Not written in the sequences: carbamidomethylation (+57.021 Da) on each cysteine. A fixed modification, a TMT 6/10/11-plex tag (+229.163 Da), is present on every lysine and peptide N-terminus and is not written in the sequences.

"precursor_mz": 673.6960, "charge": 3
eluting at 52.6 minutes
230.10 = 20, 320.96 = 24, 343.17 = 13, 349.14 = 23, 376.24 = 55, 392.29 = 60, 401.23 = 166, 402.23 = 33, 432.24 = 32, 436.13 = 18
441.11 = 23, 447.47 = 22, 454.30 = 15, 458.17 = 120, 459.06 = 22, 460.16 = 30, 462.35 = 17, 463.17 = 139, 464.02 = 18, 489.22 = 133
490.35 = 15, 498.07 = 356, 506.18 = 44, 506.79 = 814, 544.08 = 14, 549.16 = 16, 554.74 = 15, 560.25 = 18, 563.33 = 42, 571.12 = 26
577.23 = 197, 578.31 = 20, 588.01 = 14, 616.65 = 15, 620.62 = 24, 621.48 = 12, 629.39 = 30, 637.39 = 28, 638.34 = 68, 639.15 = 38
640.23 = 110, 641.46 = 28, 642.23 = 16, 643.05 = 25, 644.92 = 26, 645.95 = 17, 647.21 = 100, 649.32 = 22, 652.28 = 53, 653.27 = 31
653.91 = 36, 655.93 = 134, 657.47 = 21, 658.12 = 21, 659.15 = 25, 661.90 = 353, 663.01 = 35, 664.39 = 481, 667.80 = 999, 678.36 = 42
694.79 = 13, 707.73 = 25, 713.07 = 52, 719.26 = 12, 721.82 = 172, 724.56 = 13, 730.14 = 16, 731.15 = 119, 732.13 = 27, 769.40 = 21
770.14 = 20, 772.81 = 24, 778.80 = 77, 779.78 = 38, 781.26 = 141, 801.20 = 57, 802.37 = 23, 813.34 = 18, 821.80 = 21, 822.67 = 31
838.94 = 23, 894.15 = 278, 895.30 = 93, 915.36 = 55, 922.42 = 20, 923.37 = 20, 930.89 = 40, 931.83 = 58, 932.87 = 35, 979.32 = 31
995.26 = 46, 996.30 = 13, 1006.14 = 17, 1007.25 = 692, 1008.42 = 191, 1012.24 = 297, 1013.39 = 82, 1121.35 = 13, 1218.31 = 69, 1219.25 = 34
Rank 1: LDLCYIPNHSNSK
Probability correct: 99%
Formula: C83[13C]8H145N21[15N]2O26S | Error: +0.0 ppm | Matched intensity: 71% | Bonds covered: 11 of 12 | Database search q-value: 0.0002 | Species: Mus musculus | Peptide ends: one end was not made by the enzyme
Peak labels: 463.17 is y2+, 577.23 is y3+, 664.39 is y4+, 801.20 is y5+, 401.23 is y5++, 915.36 is y6+, 1012.24 is y7+, 506.79 is y7++, 563.33 is y8++, 781.26 is y11++, 838.94 is y12++, 571.12 is b3+, 731.15 is b4+, 894.15 is b5+, 1007.25 is b6+, 1218.31 is b8+, 678.36 is b9++, 721.82 is b10++, 778.80 is b11++, 647.21 is y4-NH3+, 458.17 is y6++ or b2+, 498.07 is y7-NH3++ or y7-H2O++, 667.80 is precursor-H2O+++, 464.02 is y2+ 13C, 578.31 is y3+ 13C, 732.13 is b4+ 13C, 802.37 is y5+ 13C, 895.30 is b5+ 13C, 1008.42 is b6+ 13C, 1013.39 is y7+ 13C, 1219.25 is b8+ 13C

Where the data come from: The biological source of the sample is Mus musculus. The proteins underwent trypsin digestion. How were the ions fragmented? By CID. Low-resolution MS/MS; allow 0.5 m/z on fragment masses.